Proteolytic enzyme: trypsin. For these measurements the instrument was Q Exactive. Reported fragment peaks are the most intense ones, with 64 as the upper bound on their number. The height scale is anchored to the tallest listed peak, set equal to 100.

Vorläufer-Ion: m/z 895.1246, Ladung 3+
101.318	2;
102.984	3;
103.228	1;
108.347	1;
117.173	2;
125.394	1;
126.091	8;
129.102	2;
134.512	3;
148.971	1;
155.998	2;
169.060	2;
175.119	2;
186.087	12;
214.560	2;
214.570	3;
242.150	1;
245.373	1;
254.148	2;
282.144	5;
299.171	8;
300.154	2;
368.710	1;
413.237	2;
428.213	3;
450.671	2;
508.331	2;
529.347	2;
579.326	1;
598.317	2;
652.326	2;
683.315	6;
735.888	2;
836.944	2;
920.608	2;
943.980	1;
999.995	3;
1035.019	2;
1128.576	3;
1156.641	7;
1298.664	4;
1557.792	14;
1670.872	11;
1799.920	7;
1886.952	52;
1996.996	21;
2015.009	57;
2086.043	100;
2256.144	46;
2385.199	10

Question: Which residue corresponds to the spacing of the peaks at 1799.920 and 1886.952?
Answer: The gap amounts to 87.032; the matching residue is serine (S) at residue mass 87.032.

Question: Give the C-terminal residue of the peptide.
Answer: R, that is, arginine.

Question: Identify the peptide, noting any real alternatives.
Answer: ANLEK[Acetyl]AQSELSGAADEAARAEIQIR
Estimated confidence: 0.99
Alternatives: none

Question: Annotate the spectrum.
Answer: 126.091 = Imm-K(ac)-NH3; 169.060 = b2-NH3; 175.119 = y1; 186.087 = b2; 242.150 = int K[Acetyl]A; 282.144 = b3-NH3; 299.171 = b3; 300.154 = int EK[Acetyl]; 413.237 = int LEK[Acetyl]; 428.213 = b4; 529.347 = y4; 598.317 = b5; 652.326 = b6-NH3; 735.888 = y14++; 943.980 = y18++; 1035.019 = y20-NH3++; 1128.576 = y21++; 1156.641 = y10; 1557.792 = y15; 1670.872 = y16; 1799.920 = y17; 1886.952 = y18; 1996.996 = y19-H2O; 2015.009 = y19; 2086.043 = y20; 2256.144 = y21; 2385.199 = y22